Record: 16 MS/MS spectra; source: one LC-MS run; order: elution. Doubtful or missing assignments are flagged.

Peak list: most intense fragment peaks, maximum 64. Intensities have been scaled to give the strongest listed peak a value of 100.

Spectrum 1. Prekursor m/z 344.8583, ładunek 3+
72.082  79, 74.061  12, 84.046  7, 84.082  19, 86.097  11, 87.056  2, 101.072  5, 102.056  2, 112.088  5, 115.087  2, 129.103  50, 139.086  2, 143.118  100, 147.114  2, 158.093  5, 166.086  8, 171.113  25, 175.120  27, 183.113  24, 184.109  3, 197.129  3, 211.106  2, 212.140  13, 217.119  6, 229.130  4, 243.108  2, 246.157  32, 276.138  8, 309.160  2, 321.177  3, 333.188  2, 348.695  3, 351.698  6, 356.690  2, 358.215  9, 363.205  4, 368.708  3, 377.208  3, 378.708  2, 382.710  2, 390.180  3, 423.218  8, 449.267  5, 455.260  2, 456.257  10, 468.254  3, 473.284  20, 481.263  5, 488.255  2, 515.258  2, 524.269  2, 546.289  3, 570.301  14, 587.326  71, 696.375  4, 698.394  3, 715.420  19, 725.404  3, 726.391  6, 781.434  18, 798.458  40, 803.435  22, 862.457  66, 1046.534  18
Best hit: AVM(+15.99)KNQVAR [99%]
Backbone bonds with an ion: 7 of 8
Marked peaks:
72.082  79 = imm V, 74.061  12 = none, 84.046  7 = imm Q-NH3, 84.082  19 = imm K-NH3, 86.097  11 = none, 87.056  2 = imm N, 101.072  5 = imm Q, 102.056  2 = none, 112.088  5 = imm R-NH3, 115.087  2 = none, 129.103  50 = none, 139.086  2 = none, 143.118  100 = a2, 147.114  2 = none, 158.093  5 = y1-NH3, 166.086  8 = none, 171.113  25 = b2, 175.120  27 = y1, 183.113  24 = none, 184.109  3 = none, 197.129  3 = none, 211.106  2 = none, 212.140  13 = none, 217.119  6 = none, 229.130  4 = y2-NH3, 243.108  2 = internal NQ, 246.157  32 = y2, 276.138  8 = internal M(+15.99)K, 309.160  2 = none, 321.177  3 = none, 333.188  2 = none, 348.695  3 = none, 351.698  6 = none, 356.690  2 = none, 358.215  9 = y6^2+, 363.205  4 = none, 368.708  3 = none, 377.208  3 = none, 378.708  2 = none, 382.710  2 = none, 390.180  3 = internal M(+15.99)KN, 423.218  8 = y7-NH3^2+, 449.267  5 = y8-CH4SO^2+, 455.260  2 = none, 456.257  10 = y4-NH3, 468.254  3 = none, 473.284  20 = y4, 481.263  5 = y8^2+, 488.255  2 = none, 515.258  2 = none, 524.269  2 = none, 546.289  3 = none, 570.301  14 = y5-NH3, 587.326  71 = y5, 696.375  4 = none, 698.394  3 = y6-NH3, 715.420  19 = y6, 725.404  3 = none, 726.391  6 = none, 781.434  18 = none, 798.458  40 = y7-CH4SO, 803.435  22 = none, 862.457  66 = y7, 1046.534  18 = none

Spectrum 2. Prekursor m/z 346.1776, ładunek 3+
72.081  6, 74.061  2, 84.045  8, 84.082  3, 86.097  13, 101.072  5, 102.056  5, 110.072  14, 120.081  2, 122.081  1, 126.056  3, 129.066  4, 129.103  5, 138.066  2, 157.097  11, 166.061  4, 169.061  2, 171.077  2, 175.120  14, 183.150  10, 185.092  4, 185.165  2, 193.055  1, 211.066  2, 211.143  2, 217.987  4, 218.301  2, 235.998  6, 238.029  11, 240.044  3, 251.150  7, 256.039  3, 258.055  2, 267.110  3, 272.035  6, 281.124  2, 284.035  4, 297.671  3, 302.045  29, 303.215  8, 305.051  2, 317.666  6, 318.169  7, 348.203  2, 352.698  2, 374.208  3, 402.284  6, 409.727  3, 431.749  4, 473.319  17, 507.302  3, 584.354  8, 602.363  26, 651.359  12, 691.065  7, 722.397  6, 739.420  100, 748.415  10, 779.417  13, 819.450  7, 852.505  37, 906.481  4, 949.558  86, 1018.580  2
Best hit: EGAGAGSGFRK [90%]
Backbone bonds with an ion: 7 of 10
Marked peaks:
72.081  6 = none, 74.061  2 = y1^2+, 84.045  8 = imm E-H2O, 84.082  3 = imm K-NH3, 86.097  13 = none, 101.072  5 = none, 102.056  5 = a1, 110.072  14 = none, 120.081  2 = imm F, 122.081  1 = none, 126.056  3 = none, 129.066  4 = none, 129.103  5 = y1-H2O, 138.066  2 = none, 157.097  11 = none, 166.061  4 = none, 169.061  2 = b2-H2O, 171.077  2 = none, 175.120  14 = none, 183.150  10 = none, 185.092  4 = none, 185.165  2 = none, 193.055  1 = none, 211.066  2 = none, 211.143  2 = none, 217.987  4 = none, 218.301  2 = none, 235.998  6 = none, 238.029  11 = none, 240.044  3 = none, 251.150  7 = none, 256.039  3 = none, 258.055  2 = none, 267.110  3 = none, 272.035  6 = none, 281.124  2 = none, 284.035  4 = none, 297.671  3 = y5^2+, 302.045  29 = none, 303.215  8 = y2, 305.051  2 = none, 317.666  6 = none, 318.169  7 = none, 348.203  2 = none, 352.698  2 = y7-H2O^2+, 374.208  3 = none, 402.284  6 = none, 409.727  3 = none, 431.749  4 = none, 473.319  17 = none, 507.302  3 = y4, 584.354  8 = none, 602.363  26 = none, 651.359  12 = y6, 691.065  7 = none, 722.397  6 = y7, 739.420  100 = none, 748.415  10 = none, 779.417  13 = y8, 819.450  7 = none, 852.505  37 = none, 906.481  4 = none, 949.558  86 = none, 1018.580  2 = none
Looks chimeric with: SPIHEAVKR/3 at m/z 346.20, with 175.120 y1, 185.092 b2, 402.284 y3, 473.319 y4, 602.363 y5, 739.420 y6, 852.505 y7, 949.558 y8

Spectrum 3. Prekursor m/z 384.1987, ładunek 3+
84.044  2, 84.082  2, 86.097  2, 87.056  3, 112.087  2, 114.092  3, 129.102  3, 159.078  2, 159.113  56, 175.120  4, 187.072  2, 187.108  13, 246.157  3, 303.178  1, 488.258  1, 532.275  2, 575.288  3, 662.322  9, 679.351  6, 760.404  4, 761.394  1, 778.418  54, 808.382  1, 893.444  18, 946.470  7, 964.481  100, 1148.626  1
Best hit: SVADVSSSRSR [99%]
Backbone bonds with an ion: 6 of 10
Marked peaks:
84.044  2 = none, 84.082  2 = none, 86.097  2 = none, 87.056  3 = none, 112.087  2 = imm R-NH3, 114.092  3 = none, 129.102  3 = none, 159.078  2 = internal AD-CO, 159.113  56 = a2, 175.120  4 = y1, 187.072  2 = internal AD, 187.108  13 = b2, 246.157  3 = none, 303.178  1 = none, 488.258  1 = y4-NH3, 532.275  2 = y10^2+, 575.288  3 = y5-NH3, 662.322  9 = y6-NH3, 679.351  6 = y6, 760.404  4 = y7-H2O, 761.394  1 = y7-NH3, 778.418  54 = y7, 808.382  1 = none, 893.444  18 = y8, 946.470  7 = y9-H2O, 964.481  100 = y9, 1148.626  1 = none

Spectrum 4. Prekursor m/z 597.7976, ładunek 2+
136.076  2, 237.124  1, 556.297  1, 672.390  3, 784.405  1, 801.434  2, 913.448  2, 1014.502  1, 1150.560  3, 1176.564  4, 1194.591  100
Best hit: YTEEVRQGGR [60%]
Marked peaks:
136.076  2 = imm Y, 237.124  1 = a2, 556.297  1 = y5-NH3, 672.390  3 = y6, 784.405  1 = y7-NH3, 801.434  2 = y7, 913.448  2 = y8-NH3, 1014.502  1 = y9-NH3, 1150.560  3 = none, 1176.564  4 = none, 1194.591  100 = p

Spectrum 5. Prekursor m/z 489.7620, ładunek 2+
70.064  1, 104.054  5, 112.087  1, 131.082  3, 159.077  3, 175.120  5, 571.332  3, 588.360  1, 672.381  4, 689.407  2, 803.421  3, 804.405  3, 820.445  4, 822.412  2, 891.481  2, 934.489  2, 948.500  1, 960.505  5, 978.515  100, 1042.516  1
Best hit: SAMTSGIRR [99%]
Backbone bonds with an ion: 5 of 8
Marked peaks:
70.064  1 = none, 104.054  5 = imm M, 112.087  1 = imm R-NH3, 131.082  3 = a2, 159.077  3 = b2, 175.120  5 = y1, 571.332  3 = y5-NH3, 588.360  1 = y5, 672.381  4 = y6-NH3, 689.407  2 = y6, 803.421  3 = y7-NH3, 804.405  3 = b8, 820.445  4 = y7, 822.412  2 = none, 891.481  2 = y8, 934.489  2 = none, 948.500  1 = none, 960.505  5 = none, 978.515  100 = p, 1042.516  1 = none

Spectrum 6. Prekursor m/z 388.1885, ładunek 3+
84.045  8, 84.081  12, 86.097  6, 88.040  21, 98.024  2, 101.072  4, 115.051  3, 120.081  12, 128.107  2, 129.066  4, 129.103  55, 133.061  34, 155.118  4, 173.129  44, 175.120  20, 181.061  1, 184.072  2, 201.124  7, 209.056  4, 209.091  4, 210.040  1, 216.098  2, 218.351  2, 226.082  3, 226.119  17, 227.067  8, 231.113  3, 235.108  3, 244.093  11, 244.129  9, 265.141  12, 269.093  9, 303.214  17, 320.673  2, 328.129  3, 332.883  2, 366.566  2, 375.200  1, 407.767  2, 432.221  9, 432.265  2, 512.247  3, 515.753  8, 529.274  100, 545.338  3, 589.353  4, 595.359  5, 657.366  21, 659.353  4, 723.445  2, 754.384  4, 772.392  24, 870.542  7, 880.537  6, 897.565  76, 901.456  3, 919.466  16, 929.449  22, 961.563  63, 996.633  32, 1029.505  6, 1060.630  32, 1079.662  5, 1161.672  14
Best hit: DQFDKPGAER [99%]
Backbone bonds with an ion: 7 of 9
Marked peaks:
84.045  8 = imm E-H2O, 84.081  12 = imm K-NH3, 86.097  6 = none, 88.040  21 = a1, 98.024  2 = none, 101.072  4 = imm Q, 115.051  3 = none, 120.081  12 = imm F, 128.107  2 = none, 129.066  4 = none, 129.103  55 = none, 133.061  34 = none, 155.118  4 = none, 173.129  44 = none, 175.120  20 = y1, 181.061  1 = none, 184.072  2 = none, 201.124  7 = none, 209.056  4 = none, 209.091  4 = none, 210.040  1 = none, 216.098  2 = a2, 218.351  2 = none, 226.082  3 = b2-H2O, 226.119  17 = internal PGA, 227.067  8 = b2-NH3, 231.113  3 = none, 235.108  3 = none, 244.093  11 = b2, 244.129  9 = none, 265.141  12 = y5^2+, 269.093  9 = none, 303.214  17 = none, 320.673  2 = y6-NH3^2+, 328.129  3 = none, 332.883  2 = none, 366.566  2 = none, 375.200  1 = y3, 407.767  2 = none, 432.221  9 = y4, 432.265  2 = none, 512.247  3 = y5-NH3, 515.753  8 = y9-NH3^2+, 529.274  100 = y5, 545.338  3 = none, 589.353  4 = none, 595.359  5 = none, 657.366  21 = y6, 659.353  4 = none, 723.445  2 = none, 754.384  4 = y7-H2O, 772.392  24 = y7, 870.542  7 = none, 880.537  6 = none, 897.565  76 = none, 901.456  3 = y8-H2O, 919.466  16 = y8, 929.449  22 = none, 961.563  63 = none, 996.633  32 = none, 1029.505  6 = y9-H2O, 1060.630  32 = none, 1079.662  5 = none, 1161.672  14 = none

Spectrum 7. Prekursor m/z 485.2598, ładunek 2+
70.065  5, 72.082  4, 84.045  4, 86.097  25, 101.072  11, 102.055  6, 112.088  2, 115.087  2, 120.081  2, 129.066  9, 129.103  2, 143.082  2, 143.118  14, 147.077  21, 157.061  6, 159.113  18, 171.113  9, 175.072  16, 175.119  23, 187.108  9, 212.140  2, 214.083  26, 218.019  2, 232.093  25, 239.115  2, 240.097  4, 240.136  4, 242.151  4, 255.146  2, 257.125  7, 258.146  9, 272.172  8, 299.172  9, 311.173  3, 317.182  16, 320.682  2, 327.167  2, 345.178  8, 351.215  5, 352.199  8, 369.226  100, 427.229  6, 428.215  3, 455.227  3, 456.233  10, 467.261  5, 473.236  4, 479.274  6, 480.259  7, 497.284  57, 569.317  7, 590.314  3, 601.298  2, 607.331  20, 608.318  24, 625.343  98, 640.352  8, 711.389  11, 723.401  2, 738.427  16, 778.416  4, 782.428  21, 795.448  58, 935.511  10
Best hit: SSGLQQPPR [99%]
Backbone bonds with an ion: 7 of 8
Marked peaks:
70.065  5 = imm P, 72.082  4 = none, 84.045  4 = imm Q-NH3, 86.097  25 = imm L/I, 101.072  11 = imm Q, 102.055  6 = none, 112.088  2 = imm R-NH3, 115.087  2 = none, 120.081  2 = none, 129.066  9 = none, 129.103  2 = none, 143.082  2 = none, 143.118  14 = internal GL-CO, 147.077  21 = a2, 157.061  6 = b2-H2O, 159.113  18 = none, 171.113  9 = internal GL, 175.072  16 = b2, 175.119  23 = y1, 187.108  9 = none, 212.140  2 = none, 214.083  26 = b3-H2O, 218.019  2 = none, 232.093  25 = b3, 239.115  2 = none, 240.097  4 = none, 240.136  4 = none, 242.151  4 = internal LQ, 255.146  2 = y2-NH3, 257.125  7 = internal QQ, 258.146  9 = none, 272.172  8 = y2, 299.172  9 = internal GLQ, 311.173  3 = none, 317.182  16 = a4, 320.682  2 = none, 327.167  2 = b4-H2O, 345.178  8 = b4, 351.215  5 = y3-H2O, 352.199  8 = y3-NH3, 369.226  100 = y3, 427.229  6 = internal GLQQ, 428.215  3 = none, 455.227  3 = b5-H2O, 456.233  10 = none, 467.261  5 = internal LQQP, 473.236  4 = b5, 479.274  6 = y4-H2O, 480.259  7 = y4-NH3, 497.284  57 = y4, 569.317  7 = none, 590.314  3 = none, 601.298  2 = b6, 607.331  20 = none, 608.318  24 = y5-NH3, 625.343  98 = y5, 640.352  8 = none, 711.389  11 = none, 723.401  2 = none, 738.427  16 = y6, 778.416  4 = y7-NH3, 782.428  21 = none, 795.448  58 = y7, 935.511  10 = none
Looks chimeric with: SVAAAISHGR/2 at m/z 484.77, with 187.108 b2, 258.146 b3, 456.233 y4, 569.317 y5, 640.352 y6, 711.389 y7, 782.428 y8

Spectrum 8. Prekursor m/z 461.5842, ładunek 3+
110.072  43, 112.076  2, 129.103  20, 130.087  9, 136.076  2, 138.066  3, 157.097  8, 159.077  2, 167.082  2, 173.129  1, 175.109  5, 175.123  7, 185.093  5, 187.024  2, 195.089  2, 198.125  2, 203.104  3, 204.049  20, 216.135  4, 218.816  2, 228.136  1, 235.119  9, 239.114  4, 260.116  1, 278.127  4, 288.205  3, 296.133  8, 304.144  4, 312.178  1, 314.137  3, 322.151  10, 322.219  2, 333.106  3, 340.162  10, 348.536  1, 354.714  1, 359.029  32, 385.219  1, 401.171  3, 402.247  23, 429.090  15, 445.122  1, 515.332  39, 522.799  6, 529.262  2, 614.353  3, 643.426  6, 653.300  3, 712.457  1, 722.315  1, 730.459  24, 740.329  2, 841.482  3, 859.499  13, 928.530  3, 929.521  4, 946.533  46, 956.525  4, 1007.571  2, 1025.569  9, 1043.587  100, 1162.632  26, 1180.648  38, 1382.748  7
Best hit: TTHPSESKINLR [99%]
Backbone bonds with an ion: 9 of 11
Marked peaks:
110.072  43 = imm H, 112.076  2 = none, 129.103  20 = none, 130.087  9 = none, 136.076  2 = none, 138.066  3 = none, 157.097  8 = none, 159.077  2 = none, 167.082  2 = none, 173.129  1 = none, 175.109  5 = a2, 175.123  7 = none, 185.093  5 = b2-H2O, 187.024  2 = none, 195.089  2 = none, 198.125  2 = internal SK-H2O, 203.104  3 = b2, 204.049  20 = none, 216.135  4 = internal SK, 218.816  2 = none, 228.136  1 = internal IN, 235.119  9 = internal HP, 239.114  4 = internal TH, 260.116  1 = none, 278.127  4 = none, 288.205  3 = y2, 296.133  8 = none, 304.144  4 = none, 312.178  1 = none, 314.137  3 = internal PSE, 322.151  10 = b3-H2O, 322.219  2 = y5^2+, 333.106  3 = none, 340.162  10 = b3, 348.536  1 = y9^3+, 354.714  1 = none, 359.029  32 = none, 385.219  1 = y3-NH3, 401.171  3 = internal PSES, 402.247  23 = y3, 429.090  15 = none, 445.122  1 = none, 515.332  39 = y4, 522.799  6 = none, 529.262  2 = internal PSESK, 614.353  3 = none, 643.426  6 = y5, 653.300  3 = none, 712.457  1 = none, 722.315  1 = b7-H2O, 730.459  24 = y6, 740.329  2 = b7, 841.482  3 = none, 859.499  13 = y7, 928.530  3 = y8-H2O, 929.521  4 = none, 946.533  46 = y8, 956.525  4 = none, 1007.571  2 = none, 1025.569  9 = y9-H2O, 1043.587  100 = y9, 1162.632  26 = y10-H2O, 1180.648  38 = y10, 1382.748  7 = p

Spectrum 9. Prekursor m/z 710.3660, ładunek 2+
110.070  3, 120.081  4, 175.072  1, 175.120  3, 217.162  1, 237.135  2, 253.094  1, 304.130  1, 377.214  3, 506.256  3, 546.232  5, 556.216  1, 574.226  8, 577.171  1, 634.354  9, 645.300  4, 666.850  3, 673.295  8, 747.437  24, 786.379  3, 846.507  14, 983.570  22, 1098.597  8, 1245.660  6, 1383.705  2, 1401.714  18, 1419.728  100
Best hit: SSFDHVIKETTR [99%]
Backbone bonds with an ion: 10 of 11
Marked peaks:
110.070  3 = imm H, 120.081  4 = imm F, 175.072  1 = b2, 175.120  3 = y1, 217.162  1 = none, 237.135  2 = internal HV, 253.094  1 = internal DH, 304.130  1 = b3-H2O, 377.214  3 = y3, 506.256  3 = y4, 546.232  5 = a5, 556.216  1 = b5-H2O, 574.226  8 = b5, 577.171  1 = none, 634.354  9 = y5, 645.300  4 = a6, 666.850  3 = y11^2+, 673.295  8 = b6, 747.437  24 = y6, 786.379  3 = b7, 846.507  14 = y7, 983.570  22 = y8, 1098.597  8 = y9, 1245.660  6 = y10, 1383.705  2 = none, 1401.714  18 = none, 1419.728  100 = p

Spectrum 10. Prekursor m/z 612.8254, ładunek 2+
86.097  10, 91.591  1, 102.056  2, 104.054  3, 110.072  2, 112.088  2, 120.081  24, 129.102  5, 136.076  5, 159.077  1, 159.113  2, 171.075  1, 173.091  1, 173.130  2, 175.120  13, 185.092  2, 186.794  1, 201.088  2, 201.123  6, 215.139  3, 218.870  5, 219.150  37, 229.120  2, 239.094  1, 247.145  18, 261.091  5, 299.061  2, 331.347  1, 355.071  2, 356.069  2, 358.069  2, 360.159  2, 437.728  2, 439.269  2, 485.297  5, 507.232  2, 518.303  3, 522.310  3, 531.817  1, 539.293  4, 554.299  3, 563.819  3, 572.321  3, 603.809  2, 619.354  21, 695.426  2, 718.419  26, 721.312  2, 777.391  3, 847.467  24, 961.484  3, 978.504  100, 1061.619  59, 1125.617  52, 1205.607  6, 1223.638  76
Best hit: FVMEVTNKTR [99%]
Backbone bonds with an ion: 7 of 9
Marked peaks:
86.097  10 = none, 91.591  1 = none, 102.056  2 = imm E, 104.054  3 = imm M, 110.072  2 = none, 112.088  2 = imm R-NH3, 120.081  24 = imm F, 129.102  5 = none, 136.076  5 = none, 159.077  1 = none, 159.113  2 = none, 171.075  1 = none, 173.091  1 = none, 173.130  2 = internal VT-CO, 175.120  13 = y1, 185.092  2 = none, 186.794  1 = none, 201.088  2 = none, 201.123  6 = internal VT, 215.139  3 = none, 218.870  5 = none, 219.150  37 = a2, 229.120  2 = internal EV, 239.094  1 = none, 247.145  18 = b2, 261.091  5 = internal ME, 299.061  2 = none, 331.347  1 = none, 355.071  2 = none, 356.069  2 = none, 358.069  2 = none, 360.159  2 = internal VME, 437.728  2 = none, 439.269  2 = none, 485.297  5 = none, 507.232  2 = b4, 518.303  3 = y4, 522.310  3 = none, 531.817  1 = none, 539.293  4 = y9^2+, 554.299  3 = none, 563.819  3 = none, 572.321  3 = none, 603.809  2 = p-H2O^2+, 619.354  21 = y5, 695.426  2 = none, 718.419  26 = y6, 721.312  2 = none, 777.391  3 = none, 847.467  24 = y7, 961.484  3 = y8-NH3, 978.504  100 = y8, 1061.619  59 = none, 1125.617  52 = none, 1205.607  6 = none, 1223.638  76 = none

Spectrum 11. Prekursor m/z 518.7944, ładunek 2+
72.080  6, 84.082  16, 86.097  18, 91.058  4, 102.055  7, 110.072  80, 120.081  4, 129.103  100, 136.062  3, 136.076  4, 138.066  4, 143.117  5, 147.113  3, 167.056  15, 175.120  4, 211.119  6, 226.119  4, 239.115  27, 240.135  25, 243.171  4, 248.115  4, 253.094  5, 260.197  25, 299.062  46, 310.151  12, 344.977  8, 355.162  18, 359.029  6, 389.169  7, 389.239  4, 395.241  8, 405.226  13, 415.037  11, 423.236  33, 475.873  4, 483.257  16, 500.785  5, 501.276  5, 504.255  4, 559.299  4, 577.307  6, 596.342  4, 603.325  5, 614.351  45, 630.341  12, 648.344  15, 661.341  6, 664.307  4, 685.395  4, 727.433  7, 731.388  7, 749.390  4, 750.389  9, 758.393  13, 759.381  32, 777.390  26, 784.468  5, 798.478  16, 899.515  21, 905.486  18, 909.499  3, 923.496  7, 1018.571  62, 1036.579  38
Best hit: HTALPGAEKL [99%]
Backbone bonds with an ion: 8 of 9
Marked peaks:
72.080  6 = none, 84.082  16 = imm K-NH3, 86.097  18 = imm L/I, 91.058  4 = none, 102.055  7 = imm E, 110.072  80 = imm H, 120.081  4 = none, 129.103  100 = none, 136.062  3 = none, 136.076  4 = none, 138.066  4 = none, 143.117  5 = none, 147.113  3 = none, 167.056  15 = none, 175.120  4 = none, 211.119  6 = a2, 226.119  4 = internal PGA, 239.115  27 = b2, 240.135  25 = none, 243.171  4 = y2-NH3, 248.115  4 = none, 253.094  5 = none, 260.197  25 = y2, 299.062  46 = none, 310.151  12 = b3, 344.977  8 = none, 355.162  18 = internal PGAE, 359.029  6 = none, 389.169  7 = none, 389.239  4 = y3, 395.241  8 = a4, 405.226  13 = b4-H2O, 415.037  11 = none, 423.236  33 = b4, 475.873  4 = none, 483.257  16 = internal PGAEK, 500.785  5 = none, 501.276  5 = none, 504.255  4 = none, 559.299  4 = b6-H2O, 577.307  6 = b6, 596.342  4 = y6-H2O, 603.325  5 = none, 614.351  45 = y6, 630.341  12 = b7-H2O, 648.344  15 = b7, 661.341  6 = none, 664.307  4 = none, 685.395  4 = none, 727.433  7 = y7, 731.388  7 = none, 749.390  4 = a8, 750.389  9 = none, 758.393  13 = none, 759.381  32 = b8-H2O, 777.390  26 = b8, 784.468  5 = none, 798.478  16 = y8, 899.515  21 = y9, 905.486  18 = b9, 909.499  3 = none, 923.496  7 = none, 1018.571  62 = none, 1036.579  38 = p

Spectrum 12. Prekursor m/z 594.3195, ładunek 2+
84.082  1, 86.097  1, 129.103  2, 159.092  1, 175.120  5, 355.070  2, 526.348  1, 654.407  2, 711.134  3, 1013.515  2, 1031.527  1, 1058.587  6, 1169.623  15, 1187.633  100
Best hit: ENSWQIVRR [90%]
Backbone bonds with an ion: 2 of 8
Marked peaks:
84.082  1 = none, 86.097  1 = imm L/I, 129.103  2 = none, 159.092  1 = imm W, 175.120  5 = y1, 355.070  2 = none, 526.348  1 = y4-NH3, 654.407  2 = y5-NH3, 711.134  3 = none, 1013.515  2 = b8, 1031.527  1 = none, 1058.587  6 = y8, 1169.623  15 = none, 1187.633  100 = p

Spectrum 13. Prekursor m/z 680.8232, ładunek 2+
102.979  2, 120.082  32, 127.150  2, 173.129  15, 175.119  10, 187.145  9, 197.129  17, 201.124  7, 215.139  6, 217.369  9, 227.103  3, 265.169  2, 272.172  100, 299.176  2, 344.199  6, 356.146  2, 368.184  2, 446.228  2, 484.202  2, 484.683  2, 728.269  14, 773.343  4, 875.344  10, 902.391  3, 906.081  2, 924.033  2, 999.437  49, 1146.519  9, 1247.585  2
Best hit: ITFPEEQEDPR [99%]
Backbone bonds with an ion: 6 of 10
Marked peaks:
102.979  2 = none, 120.082  32 = imm F, 127.150  2 = none, 173.129  15 = none, 175.119  10 = y1, 187.145  9 = a2, 197.129  17 = b2-H2O, 201.124  7 = none, 215.139  6 = b2, 217.369  9 = none, 227.103  3 = internal PE, 265.169  2 = none, 272.172  100 = y2, 299.176  2 = none, 344.199  6 = b3-H2O, 356.146  2 = internal PEE, 368.184  2 = none, 446.228  2 = none, 484.202  2 = internal PEEQ, 484.683  2 = none, 728.269  14 = none, 773.343  4 = y6, 875.344  10 = none, 902.391  3 = y7, 906.081  2 = none, 924.033  2 = none, 999.437  49 = y8, 1146.519  9 = none, 1247.585  2 = none

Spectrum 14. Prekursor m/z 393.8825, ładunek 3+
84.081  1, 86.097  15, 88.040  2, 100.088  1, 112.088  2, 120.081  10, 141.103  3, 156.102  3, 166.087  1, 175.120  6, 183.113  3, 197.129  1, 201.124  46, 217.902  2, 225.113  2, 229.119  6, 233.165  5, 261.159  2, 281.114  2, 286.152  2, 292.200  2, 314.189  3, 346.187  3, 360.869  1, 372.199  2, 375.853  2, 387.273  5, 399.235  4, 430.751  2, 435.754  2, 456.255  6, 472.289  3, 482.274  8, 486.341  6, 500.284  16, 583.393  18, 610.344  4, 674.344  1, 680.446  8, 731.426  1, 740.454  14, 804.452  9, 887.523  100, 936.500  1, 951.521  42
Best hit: DIFLVRGGM(+15.99)R [90%]
Backbone bonds with an ion: 4 of 9
Marked peaks:
84.081  1 = none, 86.097  15 = imm L/I, 88.040  2 = a1, 100.088  1 = none, 112.088  2 = imm R-NH3, 120.081  10 = imm F, 141.103  3 = none, 156.102  3 = none, 166.087  1 = none, 175.120  6 = y1, 183.113  3 = none, 197.129  1 = none, 201.124  46 = a2, 217.902  2 = none, 225.113  2 = none, 229.119  6 = b2, 233.165  5 = none, 261.159  2 = none, 281.114  2 = none, 286.152  2 = none, 292.200  2 = none, 314.189  3 = y6-CH4SO^2+, 346.187  3 = y6^2+, 360.869  1 = none, 372.199  2 = y4-CH4SO, 375.853  2 = none, 387.273  5 = none, 399.235  4 = none, 430.751  2 = none, 435.754  2 = none, 456.255  6 = none, 472.289  3 = none, 482.274  8 = none, 486.341  6 = none, 500.284  16 = none, 583.393  18 = none, 610.344  4 = none, 674.344  1 = y6-NH3, 680.446  8 = none, 731.426  1 = none, 740.454  14 = y7-CH4SO, 804.452  9 = y7, 887.523  100 = y8-CH4SO, 936.500  1 = none, 951.521  42 = y8

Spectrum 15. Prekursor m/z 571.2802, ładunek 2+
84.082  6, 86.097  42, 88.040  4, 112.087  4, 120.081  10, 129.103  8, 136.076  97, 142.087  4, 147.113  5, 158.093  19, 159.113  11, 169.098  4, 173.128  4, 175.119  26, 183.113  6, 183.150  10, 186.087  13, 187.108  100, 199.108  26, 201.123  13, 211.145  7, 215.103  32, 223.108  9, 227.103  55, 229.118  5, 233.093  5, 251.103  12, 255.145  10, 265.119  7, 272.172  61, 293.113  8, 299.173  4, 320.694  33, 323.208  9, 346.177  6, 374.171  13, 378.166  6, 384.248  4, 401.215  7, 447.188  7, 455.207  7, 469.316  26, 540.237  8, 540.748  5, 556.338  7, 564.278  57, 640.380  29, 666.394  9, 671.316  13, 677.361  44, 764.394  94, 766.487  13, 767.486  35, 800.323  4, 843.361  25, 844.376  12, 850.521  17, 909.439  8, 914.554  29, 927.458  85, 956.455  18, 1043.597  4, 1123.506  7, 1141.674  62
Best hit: DVYSLYEPR [99%]
Backbone bonds with an ion: 7 of 8
Marked peaks:
84.082  6 = none, 86.097  42 = imm L/I, 88.040  4 = a1, 112.087  4 = imm R-NH3, 120.081  10 = none, 129.103  8 = none, 136.076  97 = imm Y, 142.087  4 = none, 147.113  5 = none, 158.093  19 = y1-NH3, 159.113  11 = none, 169.098  4 = none, 173.128  4 = internal SL-CO, 175.119  26 = y1, 183.113  6 = internal SL-H2O, 183.150  10 = none, 186.087  13 = none, 187.108  100 = a2, 199.108  26 = internal EP-CO, 201.123  13 = internal SL, 211.145  7 = none, 215.103  32 = b2, 223.108  9 = internal YS-CO, 227.103  55 = internal EP, 229.118  5 = none, 233.093  5 = internal YS-H2O, 251.103  12 = internal YS, 255.145  10 = y2-NH3, 265.119  7 = internal YE-CO, 272.172  61 = y2, 293.113  8 = internal YE, 299.173  4 = none, 320.694  33 = none, 323.208  9 = none, 346.177  6 = none, 374.171  13 = none, 378.166  6 = b3, 384.248  4 = none, 401.215  7 = y3, 447.188  7 = b4-H2O, 455.207  7 = none, 469.316  26 = none, 540.237  8 = none, 540.748  5 = none, 556.338  7 = none, 564.278  57 = y4, 640.380  29 = none, 666.394  9 = none, 671.316  13 = none, 677.361  44 = y5, 764.394  94 = y6, 766.487  13 = none, 767.486  35 = none, 800.323  4 = none, 843.361  25 = none, 844.376  12 = none, 850.521  17 = none, 909.439  8 = y7-H2O, 914.554  29 = none, 927.458  85 = y7, 956.455  18 = none, 1043.597  4 = none, 1123.506  7 = none, 1141.674  62 = none

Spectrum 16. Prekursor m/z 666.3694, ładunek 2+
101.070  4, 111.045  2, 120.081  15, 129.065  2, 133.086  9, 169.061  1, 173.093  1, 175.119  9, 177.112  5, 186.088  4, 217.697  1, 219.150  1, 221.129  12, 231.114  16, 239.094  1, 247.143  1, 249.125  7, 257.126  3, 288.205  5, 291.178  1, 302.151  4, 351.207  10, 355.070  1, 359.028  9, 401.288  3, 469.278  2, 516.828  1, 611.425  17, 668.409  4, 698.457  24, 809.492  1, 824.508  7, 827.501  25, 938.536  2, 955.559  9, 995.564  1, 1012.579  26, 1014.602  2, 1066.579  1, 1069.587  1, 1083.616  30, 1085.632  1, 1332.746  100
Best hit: FTAGQESPIILR [99%]
Backbone bonds with an ion: 9 of 11
Marked peaks:
101.070  4 = imm Q, 111.045  2 = none, 120.081  15 = imm F, 129.065  2 = internal AG, 133.086  9 = none, 169.061  1 = none, 173.093  1 = internal TA, 175.119  9 = y1, 177.112  5 = none, 186.088  4 = internal GQ, 217.697  1 = none, 219.150  1 = none, 221.129  12 = a2, 231.114  16 = b2-H2O, 239.094  1 = none, 247.143  1 = none, 249.125  7 = b2, 257.126  3 = internal AGQ, 288.205  5 = y2, 291.178  1 = none, 302.151  4 = b3-H2O, 351.207  10 = none, 355.070  1 = none, 359.028  9 = none, 401.288  3 = y3, 469.278  2 = y8-H2O^2+, 516.828  1 = none, 611.425  17 = y5, 668.409  4 = none, 698.457  24 = y6, 809.492  1 = y7-H2O, 824.508  7 = none, 827.501  25 = y7, 938.536  2 = y8-NH3, 955.559  9 = y8, 995.564  1 = none, 1012.579  26 = y9, 1014.602  2 = none, 1066.579  1 = none, 1069.587  1 = none, 1083.616  30 = y10, 1085.632  1 = none, 1332.746  100 = none

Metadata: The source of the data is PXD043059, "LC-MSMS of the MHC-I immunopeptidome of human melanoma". Derived from Homo sapiens. Conditions of this sample: extract: MHC class I immunoprecipitated peptides. No protease step here; the peptides were measured undigested. Run on orbitrap.